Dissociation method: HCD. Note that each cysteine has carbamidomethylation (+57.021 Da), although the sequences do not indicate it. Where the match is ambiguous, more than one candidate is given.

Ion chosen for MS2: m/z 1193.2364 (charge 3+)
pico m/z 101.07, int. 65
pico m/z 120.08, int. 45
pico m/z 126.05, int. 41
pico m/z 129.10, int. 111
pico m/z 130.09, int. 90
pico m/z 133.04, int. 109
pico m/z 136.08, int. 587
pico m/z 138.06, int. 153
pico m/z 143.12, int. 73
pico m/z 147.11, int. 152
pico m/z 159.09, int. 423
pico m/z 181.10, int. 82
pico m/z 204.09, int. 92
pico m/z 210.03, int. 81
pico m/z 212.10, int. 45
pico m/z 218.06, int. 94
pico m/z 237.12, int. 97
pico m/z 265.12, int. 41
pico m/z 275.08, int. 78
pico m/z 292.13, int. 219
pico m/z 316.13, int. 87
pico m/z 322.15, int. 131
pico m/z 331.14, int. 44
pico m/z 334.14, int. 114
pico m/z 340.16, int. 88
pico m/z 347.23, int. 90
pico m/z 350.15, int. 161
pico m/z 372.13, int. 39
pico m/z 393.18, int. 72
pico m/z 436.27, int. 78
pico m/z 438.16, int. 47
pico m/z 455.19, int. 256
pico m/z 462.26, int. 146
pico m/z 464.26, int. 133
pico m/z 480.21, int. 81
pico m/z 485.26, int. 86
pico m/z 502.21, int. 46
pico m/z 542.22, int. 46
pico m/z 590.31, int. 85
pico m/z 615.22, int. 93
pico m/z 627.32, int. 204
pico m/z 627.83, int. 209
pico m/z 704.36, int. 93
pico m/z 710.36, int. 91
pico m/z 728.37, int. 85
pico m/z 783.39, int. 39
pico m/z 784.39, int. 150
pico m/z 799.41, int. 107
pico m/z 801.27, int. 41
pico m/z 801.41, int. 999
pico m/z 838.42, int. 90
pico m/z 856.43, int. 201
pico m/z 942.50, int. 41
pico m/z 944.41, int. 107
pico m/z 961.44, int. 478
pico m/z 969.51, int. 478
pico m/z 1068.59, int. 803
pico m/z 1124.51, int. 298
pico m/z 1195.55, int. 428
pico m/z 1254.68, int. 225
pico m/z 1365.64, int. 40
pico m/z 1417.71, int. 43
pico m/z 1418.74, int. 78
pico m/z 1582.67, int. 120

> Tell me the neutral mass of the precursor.
That works out to 3576.687 Da: (m/z − 1.00728) × 3.

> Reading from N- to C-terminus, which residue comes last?
K, that is, lysine.

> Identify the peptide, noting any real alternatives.
1. AVVGHYTQLVWYSTYQVGCGIAYCPNQDSLK (confidence 0.99)

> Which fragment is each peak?
y7 (801.41), b10 (1068.59), imm. Y (136.08), y8 (961.44), b9 (969.51), y10 (1195.55), imm. W (159.09), y9 (1124.51), int. PNQD (455.19), b11 (1254.68), int. YQ (292.13), b11 2+ (627.83), b6 (627.32), b8 (856.43), int. WY (350.15), y1 (147.11), y7-NH3 (784.39), y4 (462.26), b5 (464.26), int. WY-CO (322.15), y14 (1582.67), y1-H2O (129.10), imm. C(cam) (133.04), y8-NH3 (944.41), int. YT-CO (237.12), int. GC (218.06), y6 (704.36), b7-H2O (710.36), y3 (347.23), y1-NH3 (130.09), b8-H2O (838.42), int. PNQ (340.16), b9 2+ (485.26), y5 (590.31), b7 (728.37), int. STYQ (480.21), int. GCG (275.08), a5 (436.27), a2 (143.12), int. YTQ (393.18), imm. Q (101.07), int. PNQDS (542.22), int. PN (212.10), int. CGI (331.14), b12 (1417.71), int. YT (265.12), y12 (1365.64), int. CPN (372.13), y7-H2O (783.39)

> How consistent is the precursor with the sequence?
The theoretical value, m/z 1193.2341, yields a relative error of +1.9 ppm.

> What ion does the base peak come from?
It is y7 at m/z 801.41: the last 7 residues (PNQDSLK), charge 1+.

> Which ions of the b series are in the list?
b5, b6, b7, b8, b9, b10, b11 and b12.

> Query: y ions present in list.
y1, y3, y4, y5, y6, y7, y8, y9, y10, y12 and y14.